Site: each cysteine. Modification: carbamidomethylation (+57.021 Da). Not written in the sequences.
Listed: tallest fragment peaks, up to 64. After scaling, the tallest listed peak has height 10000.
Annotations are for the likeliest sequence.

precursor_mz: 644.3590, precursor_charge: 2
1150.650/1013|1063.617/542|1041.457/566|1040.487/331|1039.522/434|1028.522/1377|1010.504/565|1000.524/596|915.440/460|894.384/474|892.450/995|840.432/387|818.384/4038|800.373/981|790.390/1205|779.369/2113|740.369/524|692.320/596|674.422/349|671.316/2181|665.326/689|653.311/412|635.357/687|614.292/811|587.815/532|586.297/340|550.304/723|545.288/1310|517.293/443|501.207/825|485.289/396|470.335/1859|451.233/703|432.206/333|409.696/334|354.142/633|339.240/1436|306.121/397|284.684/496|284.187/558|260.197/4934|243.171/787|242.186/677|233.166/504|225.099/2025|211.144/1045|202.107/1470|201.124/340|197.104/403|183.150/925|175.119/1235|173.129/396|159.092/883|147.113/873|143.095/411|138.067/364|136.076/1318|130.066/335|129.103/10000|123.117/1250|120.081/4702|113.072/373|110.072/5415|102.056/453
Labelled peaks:
260.197,y(2) +KL
470.335,y(4) +PI
674.422,y(6) +GF
1063.617,y(9) +EFI
1150.650,y(10) +S
225.099,b(2) +HS
354.142,b(3) +E
501.207,b(4) +F
614.292,b(5) +I
671.316,b(6) +G
818.384,b(7) +F
409.696,b(7)^2
915.440,b(8) +P
1028.522,b(9) +I
242.186,y(2)-H2O
243.171,y(2)-NH3
653.311,b(6)-H2O
800.373,b(7)-H2O
1010.504,b(9)-H2O
197.104,a(2)
586.297,a(5)
790.390,a(7)
1000.524,a(9)
635.357,prec-H2O^2
183.150,PI-CO internal
211.144,PI internal
339.240,PIK internal
102.056,Imm-E
110.072,Imm-H
120.081,Imm-F
Shortlist:
1. HSEFIGFPIKL, firm, 99%
Mods: none | Elemental formula: C63H94N14O15 | Calculated mass: 1286.7023 Da | Backbone bonds with an ion: 9 of 10 | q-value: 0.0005 | Protein: Heat shock protein 90 (HSP2, D7FJU9) | Protein positions: 207-217 | Cleavage: one end was not made by the enzyme

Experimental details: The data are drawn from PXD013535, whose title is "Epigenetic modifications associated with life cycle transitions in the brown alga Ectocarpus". The sample derives from Ectocarpus siliculosus. Recorded for this sample: strain: Ec32; material: histones from isolated nuclei; extract: acid-extracted histones, SDS-PAGE gel band, protease digest. Proteolysis was carried out with trypsin. The mass spectrometer used was Q Exactive HF-X, with HCD as the fragmentation method.